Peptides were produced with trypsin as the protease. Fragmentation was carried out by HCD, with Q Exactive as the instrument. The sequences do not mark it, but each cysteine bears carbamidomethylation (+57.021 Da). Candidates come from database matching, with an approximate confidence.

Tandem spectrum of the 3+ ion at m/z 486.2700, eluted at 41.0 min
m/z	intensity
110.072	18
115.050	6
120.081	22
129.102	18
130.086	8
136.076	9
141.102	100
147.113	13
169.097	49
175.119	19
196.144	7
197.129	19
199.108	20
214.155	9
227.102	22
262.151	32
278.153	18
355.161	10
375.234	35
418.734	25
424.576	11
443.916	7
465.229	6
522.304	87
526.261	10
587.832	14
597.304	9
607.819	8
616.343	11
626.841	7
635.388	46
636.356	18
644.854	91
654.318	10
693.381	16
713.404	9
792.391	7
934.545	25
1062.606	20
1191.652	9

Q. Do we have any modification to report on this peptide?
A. Yes. What should be reported: a diglycine remnant of ubiquitin on K7.

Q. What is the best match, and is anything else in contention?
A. APPEQGK(+114.04)IFISR [secure, 99%]

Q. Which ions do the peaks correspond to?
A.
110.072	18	?
115.050	6	?
120.081	22	imm. F
129.102	18	?
130.086	8	?
136.076	9	?
141.102	100	a_2
147.113	13	?
169.097	49	b_2
175.119	19	y_1
196.144	7	?
197.129	19	?
199.108	20	PE-CO internal
214.155	9	?
227.102	22	PE internal
262.151	32	y_2
278.153	18	?
355.161	10	PEQ internal
375.234	35	y_3
418.734	25	?
424.576	11	?
443.916	7	?
465.229	6	?
522.304	87	y_4
526.261	10	?
587.832	14	?
597.304	9	?
607.819	8	?
616.343	11	?
626.841	7	?
635.388	46	y_5
636.356	18	?
644.854	91	y_10 2+
654.318	10	PEQGK(+114.04) internal
693.381	16	y_11 2+
713.404	9	?
792.391	7	?
934.545	25	y_7
1062.606	20	y_8
1191.652	9	y_9

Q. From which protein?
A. Sterol O-acyltransferase 1 (Soat1, Q61263), residues 104 to 115.